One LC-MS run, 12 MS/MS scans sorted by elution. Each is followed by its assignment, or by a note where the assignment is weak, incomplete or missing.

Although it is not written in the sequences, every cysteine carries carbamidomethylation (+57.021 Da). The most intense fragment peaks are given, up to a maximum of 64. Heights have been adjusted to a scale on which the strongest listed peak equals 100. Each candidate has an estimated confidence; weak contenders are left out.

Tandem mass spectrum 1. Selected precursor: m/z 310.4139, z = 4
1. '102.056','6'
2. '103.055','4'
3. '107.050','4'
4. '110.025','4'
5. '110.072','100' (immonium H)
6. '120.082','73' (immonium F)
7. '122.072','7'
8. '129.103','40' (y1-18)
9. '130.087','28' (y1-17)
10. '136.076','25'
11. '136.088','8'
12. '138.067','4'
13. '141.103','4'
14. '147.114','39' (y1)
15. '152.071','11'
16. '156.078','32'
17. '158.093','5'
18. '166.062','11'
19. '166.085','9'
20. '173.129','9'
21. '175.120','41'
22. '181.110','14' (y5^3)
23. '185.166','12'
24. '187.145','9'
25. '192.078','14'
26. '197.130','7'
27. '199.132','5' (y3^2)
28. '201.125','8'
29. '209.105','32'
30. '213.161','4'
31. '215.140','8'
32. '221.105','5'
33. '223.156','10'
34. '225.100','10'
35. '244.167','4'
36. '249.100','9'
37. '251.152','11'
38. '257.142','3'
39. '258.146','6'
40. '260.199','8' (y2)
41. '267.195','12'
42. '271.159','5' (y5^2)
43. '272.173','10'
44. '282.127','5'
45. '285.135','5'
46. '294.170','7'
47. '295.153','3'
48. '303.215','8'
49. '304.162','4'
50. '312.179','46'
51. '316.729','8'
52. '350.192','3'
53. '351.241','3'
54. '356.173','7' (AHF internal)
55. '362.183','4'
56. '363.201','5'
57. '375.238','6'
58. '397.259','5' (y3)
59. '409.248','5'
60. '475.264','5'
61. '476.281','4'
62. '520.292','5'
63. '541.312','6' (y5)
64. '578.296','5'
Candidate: IAHFNDGSHIK - 90%
Mods: none; Monoisotopic mass: 1237.6204 Da; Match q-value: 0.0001; Protein's organism: Candida albicans; Measured neutral mass: 1237.626 Da

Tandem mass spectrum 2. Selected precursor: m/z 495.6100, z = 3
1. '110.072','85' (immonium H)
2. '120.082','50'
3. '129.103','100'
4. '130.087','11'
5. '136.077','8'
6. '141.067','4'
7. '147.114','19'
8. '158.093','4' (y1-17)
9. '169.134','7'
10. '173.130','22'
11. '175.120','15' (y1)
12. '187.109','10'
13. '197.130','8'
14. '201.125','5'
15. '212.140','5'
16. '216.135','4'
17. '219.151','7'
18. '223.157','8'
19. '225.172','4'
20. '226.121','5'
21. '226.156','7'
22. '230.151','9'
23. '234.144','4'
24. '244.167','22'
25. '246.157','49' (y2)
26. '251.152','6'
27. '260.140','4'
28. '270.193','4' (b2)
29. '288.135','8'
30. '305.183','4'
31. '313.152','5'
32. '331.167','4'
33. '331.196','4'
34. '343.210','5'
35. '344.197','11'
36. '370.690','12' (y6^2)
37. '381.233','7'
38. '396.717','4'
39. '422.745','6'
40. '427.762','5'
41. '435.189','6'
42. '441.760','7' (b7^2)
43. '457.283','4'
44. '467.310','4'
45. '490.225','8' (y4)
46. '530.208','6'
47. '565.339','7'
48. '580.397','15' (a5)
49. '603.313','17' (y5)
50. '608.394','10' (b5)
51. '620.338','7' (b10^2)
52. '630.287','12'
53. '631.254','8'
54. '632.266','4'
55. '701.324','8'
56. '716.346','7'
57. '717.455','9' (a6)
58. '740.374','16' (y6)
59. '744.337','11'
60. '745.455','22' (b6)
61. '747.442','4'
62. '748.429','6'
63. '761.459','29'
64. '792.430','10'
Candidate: RIPQIHHIEDAR - 99%
Mods: none; Monoisotopic mass: 1483.8008 Da; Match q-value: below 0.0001; Protein's organism: Candida albicans; Measured neutral mass: 1483.808 Da

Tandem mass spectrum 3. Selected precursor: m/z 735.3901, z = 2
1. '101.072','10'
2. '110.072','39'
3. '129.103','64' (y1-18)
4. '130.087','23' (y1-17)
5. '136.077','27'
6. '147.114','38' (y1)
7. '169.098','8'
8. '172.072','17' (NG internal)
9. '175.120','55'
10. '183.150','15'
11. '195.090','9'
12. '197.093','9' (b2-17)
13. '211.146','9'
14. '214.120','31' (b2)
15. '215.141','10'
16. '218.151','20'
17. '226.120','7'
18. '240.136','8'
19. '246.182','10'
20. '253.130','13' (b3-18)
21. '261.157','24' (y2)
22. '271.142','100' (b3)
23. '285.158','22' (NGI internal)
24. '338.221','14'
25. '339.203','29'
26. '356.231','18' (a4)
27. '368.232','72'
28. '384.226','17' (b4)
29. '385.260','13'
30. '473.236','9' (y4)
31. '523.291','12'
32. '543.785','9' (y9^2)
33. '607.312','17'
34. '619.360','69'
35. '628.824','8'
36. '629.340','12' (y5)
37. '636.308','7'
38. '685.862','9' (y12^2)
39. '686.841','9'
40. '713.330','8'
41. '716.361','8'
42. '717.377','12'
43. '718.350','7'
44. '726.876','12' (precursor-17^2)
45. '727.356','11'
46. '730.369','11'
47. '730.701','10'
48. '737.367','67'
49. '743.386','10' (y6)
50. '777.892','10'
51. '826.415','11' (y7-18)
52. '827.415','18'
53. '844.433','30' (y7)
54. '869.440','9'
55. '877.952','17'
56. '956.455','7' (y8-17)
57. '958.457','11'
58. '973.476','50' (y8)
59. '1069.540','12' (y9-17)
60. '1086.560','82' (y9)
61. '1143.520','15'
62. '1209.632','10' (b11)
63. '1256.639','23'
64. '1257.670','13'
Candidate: VNGIIETNRPDNK - 99%
Mods: none; Monoisotopic mass: 1468.7634 Da; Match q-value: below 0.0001; Protein's organism: Candida albicans; Measured neutral mass: 1468.766 Da

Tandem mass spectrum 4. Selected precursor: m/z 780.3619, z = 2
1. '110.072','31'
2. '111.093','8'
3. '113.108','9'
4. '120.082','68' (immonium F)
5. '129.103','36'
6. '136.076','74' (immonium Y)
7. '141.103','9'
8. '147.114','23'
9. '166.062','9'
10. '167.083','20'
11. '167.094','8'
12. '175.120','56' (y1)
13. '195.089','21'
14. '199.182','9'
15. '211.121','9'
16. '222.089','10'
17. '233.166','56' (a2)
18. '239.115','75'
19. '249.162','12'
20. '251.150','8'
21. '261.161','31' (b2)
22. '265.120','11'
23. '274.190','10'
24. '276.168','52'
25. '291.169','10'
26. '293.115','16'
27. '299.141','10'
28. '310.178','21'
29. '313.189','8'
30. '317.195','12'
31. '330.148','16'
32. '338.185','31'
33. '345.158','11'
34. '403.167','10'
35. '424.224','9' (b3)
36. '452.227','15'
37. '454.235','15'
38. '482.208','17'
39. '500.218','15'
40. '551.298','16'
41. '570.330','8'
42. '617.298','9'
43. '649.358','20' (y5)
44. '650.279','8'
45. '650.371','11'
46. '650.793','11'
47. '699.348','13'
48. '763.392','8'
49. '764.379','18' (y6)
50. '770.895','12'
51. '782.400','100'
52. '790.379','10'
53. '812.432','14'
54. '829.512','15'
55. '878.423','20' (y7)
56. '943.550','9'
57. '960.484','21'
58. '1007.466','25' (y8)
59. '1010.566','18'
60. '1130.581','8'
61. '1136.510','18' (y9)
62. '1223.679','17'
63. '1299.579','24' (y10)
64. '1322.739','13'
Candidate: FLYEENDSVCKR - 99%
Mods: only the fixed ones; Monoisotopic mass: 1558.7086 Da; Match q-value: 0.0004; Protein's organism: Candida albicans; Measured neutral mass: 1558.709 Da

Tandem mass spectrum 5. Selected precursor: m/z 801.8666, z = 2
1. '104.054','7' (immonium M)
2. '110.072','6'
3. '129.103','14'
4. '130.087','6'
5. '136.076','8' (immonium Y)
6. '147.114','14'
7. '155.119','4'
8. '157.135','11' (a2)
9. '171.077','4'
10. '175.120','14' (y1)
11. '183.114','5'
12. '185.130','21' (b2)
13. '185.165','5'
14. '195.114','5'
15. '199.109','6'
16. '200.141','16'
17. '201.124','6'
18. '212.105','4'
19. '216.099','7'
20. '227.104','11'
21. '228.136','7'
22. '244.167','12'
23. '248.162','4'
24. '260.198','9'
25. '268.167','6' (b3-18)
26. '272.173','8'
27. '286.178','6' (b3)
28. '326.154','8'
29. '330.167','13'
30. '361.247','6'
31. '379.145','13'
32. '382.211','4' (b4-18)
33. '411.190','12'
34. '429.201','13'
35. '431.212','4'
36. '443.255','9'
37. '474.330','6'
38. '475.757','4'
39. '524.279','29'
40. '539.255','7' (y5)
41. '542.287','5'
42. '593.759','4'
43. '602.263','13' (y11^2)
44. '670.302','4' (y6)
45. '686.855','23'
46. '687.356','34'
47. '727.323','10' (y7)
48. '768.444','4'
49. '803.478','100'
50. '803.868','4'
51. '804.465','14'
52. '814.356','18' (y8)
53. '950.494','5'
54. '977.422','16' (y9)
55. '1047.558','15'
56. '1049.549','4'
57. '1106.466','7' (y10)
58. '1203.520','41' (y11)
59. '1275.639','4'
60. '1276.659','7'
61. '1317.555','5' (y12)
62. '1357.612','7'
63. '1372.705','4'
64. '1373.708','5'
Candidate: IATNPEYSGMGYGSR - 99%
Mods: none; Monoisotopic mass: 1601.7144 Da; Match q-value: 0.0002; Protein's organism: Candida albicans; Measured neutral mass: 1601.719 Da

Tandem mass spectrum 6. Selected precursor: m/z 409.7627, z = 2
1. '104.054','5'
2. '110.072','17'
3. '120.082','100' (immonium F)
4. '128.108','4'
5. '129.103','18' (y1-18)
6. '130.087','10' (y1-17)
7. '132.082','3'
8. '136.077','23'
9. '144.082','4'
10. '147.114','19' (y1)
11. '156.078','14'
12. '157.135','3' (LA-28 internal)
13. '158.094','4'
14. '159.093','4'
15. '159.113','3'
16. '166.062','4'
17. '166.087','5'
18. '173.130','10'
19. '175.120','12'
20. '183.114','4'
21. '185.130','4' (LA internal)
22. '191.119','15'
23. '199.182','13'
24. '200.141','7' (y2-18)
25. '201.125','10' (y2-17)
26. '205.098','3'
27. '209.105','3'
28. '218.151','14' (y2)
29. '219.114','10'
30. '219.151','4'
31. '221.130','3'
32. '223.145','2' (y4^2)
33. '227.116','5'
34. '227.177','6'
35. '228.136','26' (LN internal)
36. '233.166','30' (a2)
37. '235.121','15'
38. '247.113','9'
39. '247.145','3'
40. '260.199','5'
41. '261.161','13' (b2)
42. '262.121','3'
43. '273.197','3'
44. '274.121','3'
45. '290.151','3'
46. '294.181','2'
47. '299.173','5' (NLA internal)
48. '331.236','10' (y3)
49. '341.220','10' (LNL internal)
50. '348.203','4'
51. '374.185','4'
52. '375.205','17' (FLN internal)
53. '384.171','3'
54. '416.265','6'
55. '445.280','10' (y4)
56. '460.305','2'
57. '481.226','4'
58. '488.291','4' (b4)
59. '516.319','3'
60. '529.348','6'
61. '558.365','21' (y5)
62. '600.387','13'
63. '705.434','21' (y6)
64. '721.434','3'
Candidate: IFLNLAK - 95%
Mods: none; Monoisotopic mass: 817.5062 Da; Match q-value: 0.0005; Measured neutral mass: 817.511 Da

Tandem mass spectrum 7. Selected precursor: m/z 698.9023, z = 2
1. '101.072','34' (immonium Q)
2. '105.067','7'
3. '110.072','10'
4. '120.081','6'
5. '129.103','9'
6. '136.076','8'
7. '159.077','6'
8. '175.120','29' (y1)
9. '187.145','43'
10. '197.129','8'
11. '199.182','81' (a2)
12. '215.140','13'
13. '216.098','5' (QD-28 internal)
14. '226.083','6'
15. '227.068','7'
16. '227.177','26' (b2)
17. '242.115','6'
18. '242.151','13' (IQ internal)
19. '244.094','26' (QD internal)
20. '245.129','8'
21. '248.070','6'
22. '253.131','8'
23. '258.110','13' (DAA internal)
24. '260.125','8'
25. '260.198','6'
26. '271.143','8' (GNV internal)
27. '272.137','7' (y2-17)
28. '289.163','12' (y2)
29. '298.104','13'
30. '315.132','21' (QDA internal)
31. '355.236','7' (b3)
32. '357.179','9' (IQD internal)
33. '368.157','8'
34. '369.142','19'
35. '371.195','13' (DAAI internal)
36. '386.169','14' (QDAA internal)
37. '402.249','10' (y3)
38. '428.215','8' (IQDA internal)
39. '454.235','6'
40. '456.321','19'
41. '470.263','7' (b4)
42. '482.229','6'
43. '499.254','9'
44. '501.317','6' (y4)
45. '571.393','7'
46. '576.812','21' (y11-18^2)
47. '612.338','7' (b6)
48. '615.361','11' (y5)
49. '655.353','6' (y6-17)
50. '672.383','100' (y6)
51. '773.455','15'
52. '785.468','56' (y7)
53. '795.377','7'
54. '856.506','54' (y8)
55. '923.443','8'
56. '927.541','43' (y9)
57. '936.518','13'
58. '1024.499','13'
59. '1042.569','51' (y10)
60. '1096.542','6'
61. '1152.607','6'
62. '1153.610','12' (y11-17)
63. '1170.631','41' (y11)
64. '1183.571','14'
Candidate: IIQDAAIGNVLNR - 99%
Mods: none; Monoisotopic mass: 1395.7834 Da; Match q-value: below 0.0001; Protein's organism: Candida albicans; Measured neutral mass: 1395.790 Da

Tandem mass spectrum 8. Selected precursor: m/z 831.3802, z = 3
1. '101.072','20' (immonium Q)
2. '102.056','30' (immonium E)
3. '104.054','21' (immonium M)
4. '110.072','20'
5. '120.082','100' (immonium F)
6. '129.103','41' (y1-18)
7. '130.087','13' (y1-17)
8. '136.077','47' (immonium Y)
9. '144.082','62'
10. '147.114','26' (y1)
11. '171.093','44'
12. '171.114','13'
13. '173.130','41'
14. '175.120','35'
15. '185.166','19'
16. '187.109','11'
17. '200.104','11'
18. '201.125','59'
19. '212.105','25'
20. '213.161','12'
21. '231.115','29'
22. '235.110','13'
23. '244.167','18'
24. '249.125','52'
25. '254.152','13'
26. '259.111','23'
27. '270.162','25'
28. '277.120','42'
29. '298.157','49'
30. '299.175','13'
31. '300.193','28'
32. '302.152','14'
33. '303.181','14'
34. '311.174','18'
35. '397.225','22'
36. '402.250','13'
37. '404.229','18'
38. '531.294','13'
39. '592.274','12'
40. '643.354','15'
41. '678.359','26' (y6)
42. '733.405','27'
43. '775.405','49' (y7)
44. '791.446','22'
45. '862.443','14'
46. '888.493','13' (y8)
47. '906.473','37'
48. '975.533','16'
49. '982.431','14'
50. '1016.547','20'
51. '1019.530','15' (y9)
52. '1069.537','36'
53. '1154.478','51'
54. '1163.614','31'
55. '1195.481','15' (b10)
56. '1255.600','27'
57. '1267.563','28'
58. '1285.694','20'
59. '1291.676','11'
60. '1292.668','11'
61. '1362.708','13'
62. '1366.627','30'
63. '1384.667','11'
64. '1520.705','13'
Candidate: KQYEDDETGEFMMLPTDMALK - 90%
Mods: none; Monoisotopic mass: 2491.0957 Da; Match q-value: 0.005; Protein's organism: Candida albicans; Measured neutral mass: 2491.119 Da

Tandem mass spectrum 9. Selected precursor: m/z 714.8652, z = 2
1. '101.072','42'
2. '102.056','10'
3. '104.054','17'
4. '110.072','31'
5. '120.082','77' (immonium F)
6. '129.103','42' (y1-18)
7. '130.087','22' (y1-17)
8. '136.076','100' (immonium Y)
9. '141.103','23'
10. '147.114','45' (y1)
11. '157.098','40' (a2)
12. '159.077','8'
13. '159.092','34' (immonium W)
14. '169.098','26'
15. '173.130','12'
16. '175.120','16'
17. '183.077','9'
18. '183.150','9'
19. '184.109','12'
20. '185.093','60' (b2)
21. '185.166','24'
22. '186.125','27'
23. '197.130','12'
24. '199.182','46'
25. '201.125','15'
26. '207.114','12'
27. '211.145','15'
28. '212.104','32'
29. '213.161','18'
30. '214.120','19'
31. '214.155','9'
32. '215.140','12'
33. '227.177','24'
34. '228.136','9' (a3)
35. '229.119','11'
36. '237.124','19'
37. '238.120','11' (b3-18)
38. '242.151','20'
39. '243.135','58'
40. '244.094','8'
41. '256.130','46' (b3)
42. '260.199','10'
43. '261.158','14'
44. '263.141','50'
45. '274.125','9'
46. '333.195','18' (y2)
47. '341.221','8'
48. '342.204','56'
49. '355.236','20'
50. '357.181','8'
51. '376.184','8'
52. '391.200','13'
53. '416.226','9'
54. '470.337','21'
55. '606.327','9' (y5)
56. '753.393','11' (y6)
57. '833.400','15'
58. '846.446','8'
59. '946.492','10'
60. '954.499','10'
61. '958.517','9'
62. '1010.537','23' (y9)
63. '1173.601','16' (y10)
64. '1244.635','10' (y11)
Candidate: SPAYGSIFSSVWK - 99%
Mods: none; Monoisotopic mass: 1427.7085 Da; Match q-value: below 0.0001; Protein's organism: Candida albicans; Measured neutral mass: 1427.716 Da

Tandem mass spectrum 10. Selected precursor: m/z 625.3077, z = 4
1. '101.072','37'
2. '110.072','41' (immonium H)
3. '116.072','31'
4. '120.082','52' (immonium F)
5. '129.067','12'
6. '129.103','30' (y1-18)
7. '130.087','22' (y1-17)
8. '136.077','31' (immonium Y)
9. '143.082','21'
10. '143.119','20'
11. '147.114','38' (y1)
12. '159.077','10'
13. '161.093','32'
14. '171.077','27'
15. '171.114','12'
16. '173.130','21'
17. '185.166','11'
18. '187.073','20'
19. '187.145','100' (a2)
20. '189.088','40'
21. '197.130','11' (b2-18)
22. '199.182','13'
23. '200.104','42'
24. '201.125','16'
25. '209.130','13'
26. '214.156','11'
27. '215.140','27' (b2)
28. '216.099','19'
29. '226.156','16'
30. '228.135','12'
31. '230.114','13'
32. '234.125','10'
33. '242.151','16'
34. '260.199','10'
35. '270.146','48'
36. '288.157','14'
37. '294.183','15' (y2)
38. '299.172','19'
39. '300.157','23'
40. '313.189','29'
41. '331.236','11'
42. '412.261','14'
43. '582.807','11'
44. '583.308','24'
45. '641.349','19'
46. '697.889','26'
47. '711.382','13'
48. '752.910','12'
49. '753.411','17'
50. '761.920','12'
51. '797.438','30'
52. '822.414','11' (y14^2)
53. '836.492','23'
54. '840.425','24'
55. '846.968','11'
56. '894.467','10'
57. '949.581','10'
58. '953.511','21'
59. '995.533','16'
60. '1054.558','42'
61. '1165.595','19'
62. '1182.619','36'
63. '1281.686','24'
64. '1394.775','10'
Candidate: TLTNFDYSLLHDVDANHTFFK - 60% or something unlisted - 40%
Measured neutral mass: 2497.202 Da

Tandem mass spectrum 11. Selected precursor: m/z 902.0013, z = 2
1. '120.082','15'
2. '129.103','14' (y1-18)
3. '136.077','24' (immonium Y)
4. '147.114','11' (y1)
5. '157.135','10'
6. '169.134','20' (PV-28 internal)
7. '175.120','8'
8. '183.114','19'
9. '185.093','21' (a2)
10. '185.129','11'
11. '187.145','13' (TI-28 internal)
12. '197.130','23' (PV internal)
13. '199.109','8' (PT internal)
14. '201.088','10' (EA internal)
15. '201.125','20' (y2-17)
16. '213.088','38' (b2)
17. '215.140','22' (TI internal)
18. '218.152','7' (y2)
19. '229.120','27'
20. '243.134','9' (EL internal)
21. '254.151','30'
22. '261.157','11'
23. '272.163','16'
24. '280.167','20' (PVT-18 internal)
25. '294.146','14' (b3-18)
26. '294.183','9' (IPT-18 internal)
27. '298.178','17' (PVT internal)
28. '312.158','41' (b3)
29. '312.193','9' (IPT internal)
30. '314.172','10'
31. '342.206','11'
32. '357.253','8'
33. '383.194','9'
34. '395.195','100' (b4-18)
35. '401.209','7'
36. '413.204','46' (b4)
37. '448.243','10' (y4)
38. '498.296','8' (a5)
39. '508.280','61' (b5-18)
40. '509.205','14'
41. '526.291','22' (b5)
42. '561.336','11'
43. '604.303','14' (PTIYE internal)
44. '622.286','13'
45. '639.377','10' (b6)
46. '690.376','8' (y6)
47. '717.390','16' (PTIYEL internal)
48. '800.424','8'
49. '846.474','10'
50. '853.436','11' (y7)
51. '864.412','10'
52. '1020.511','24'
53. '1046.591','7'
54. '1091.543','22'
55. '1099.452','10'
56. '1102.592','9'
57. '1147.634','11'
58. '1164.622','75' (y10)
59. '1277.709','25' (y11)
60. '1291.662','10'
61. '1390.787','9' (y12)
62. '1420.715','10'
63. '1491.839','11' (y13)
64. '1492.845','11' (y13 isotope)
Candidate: DPVTIIPTIYELTEAK - 99%
Mods: none; Monoisotopic mass: 1801.9713 Da; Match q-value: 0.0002; Protein's organism: Candida albicans; Measured neutral mass: 1801.988 Da

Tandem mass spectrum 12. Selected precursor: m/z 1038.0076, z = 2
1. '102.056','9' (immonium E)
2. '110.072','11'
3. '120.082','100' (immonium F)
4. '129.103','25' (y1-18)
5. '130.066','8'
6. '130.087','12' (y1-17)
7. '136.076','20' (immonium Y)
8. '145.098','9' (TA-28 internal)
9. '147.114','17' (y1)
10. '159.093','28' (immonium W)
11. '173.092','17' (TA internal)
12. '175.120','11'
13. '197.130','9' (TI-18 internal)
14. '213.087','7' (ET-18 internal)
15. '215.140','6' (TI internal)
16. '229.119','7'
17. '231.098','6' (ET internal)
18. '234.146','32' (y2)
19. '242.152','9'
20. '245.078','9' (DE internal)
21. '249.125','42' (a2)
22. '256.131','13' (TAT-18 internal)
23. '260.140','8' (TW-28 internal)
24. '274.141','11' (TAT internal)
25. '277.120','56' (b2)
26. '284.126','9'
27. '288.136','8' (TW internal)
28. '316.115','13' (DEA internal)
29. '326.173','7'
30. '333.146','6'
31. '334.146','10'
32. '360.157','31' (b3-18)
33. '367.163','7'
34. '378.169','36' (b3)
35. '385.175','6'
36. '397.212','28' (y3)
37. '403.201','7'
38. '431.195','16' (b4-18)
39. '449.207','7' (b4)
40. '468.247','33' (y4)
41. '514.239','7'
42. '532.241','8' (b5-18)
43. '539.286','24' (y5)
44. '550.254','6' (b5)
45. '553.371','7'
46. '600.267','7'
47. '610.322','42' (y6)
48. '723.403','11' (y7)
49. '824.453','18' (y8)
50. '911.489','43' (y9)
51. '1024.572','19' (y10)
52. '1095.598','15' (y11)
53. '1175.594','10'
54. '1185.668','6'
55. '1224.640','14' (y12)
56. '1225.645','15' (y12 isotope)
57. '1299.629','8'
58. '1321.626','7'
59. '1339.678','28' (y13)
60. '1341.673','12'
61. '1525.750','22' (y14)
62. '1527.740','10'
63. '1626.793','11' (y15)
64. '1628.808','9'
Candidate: FETATWDEALSTIAAAYSK - 99%
Mods: none; Monoisotopic mass: 2073.9895 Da; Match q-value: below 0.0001; Protein's organism: Candida albicans; Measured neutral mass: 2074.001 Da

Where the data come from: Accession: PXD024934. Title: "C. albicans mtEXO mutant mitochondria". Taxonomy: Candida albicans. Sample conditions: material: isolated mitochondria; extract: FASP trypsin digest. Proteolysis: trypsin. MS2 spectra: HCD, acquired on LTQ Orbitrap Elite.